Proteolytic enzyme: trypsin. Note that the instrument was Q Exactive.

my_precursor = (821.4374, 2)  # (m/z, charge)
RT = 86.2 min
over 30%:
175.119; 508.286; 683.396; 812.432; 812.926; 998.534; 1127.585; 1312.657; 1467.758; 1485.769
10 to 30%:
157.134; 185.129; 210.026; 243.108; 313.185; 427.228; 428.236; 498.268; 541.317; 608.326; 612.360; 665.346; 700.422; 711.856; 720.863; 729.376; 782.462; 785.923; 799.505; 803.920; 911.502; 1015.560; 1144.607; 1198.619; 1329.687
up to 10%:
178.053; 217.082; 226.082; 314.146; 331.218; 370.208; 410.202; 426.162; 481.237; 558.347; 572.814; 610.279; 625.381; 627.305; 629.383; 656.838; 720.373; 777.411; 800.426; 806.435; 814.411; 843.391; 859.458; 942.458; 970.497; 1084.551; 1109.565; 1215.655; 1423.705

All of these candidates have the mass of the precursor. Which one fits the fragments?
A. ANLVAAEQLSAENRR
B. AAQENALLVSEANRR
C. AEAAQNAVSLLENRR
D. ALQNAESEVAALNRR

Choose D, ALQNAESEVAALNRR. Matches among the b and y ions: 4 for A, 4 for B, 4 for C and 23 for D.

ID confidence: confident
Peak assignments:
157.134 → a2
175.119 → y1
185.129 → b2
217.082 → int(ES)
243.108 → int(QN)
313.185 → b3
314.146 → int(QNA)
331.218 → y2
370.208 → int(AALN)
410.202 → b4-17
427.228 → b4
428.236 → y3-17
481.237 → b5-17
498.268 → b5
508.286 → y9^2+
541.317 → y4-17
558.347 → y4
572.814 → y10^2+
608.326 → y11^2+
610.279 → b6-17
612.360 → y5-17
627.305 → b6
629.383 → y5
656.838 → y12-17^2+
665.346 → y12^2+
683.396 → y6-17
700.422 → y6
720.373 → y13-18^2+
720.863 → y13-17^2+
729.376 → y13^2+
777.411 → y14-17^2+
782.462 → y7-17
785.923 → y14^2+
812.432 → prec-18^2+
812.926 → prec-17^2+
843.391 → b8
911.502 → y8-17
942.458 → b9
998.534 → y9-17
1015.560 → y9
1127.585 → y10-17
1144.607 → y10
1198.619 → y11-17
1215.655 → y11
1312.657 → y12-17
1329.687 → y12
1467.758 → b14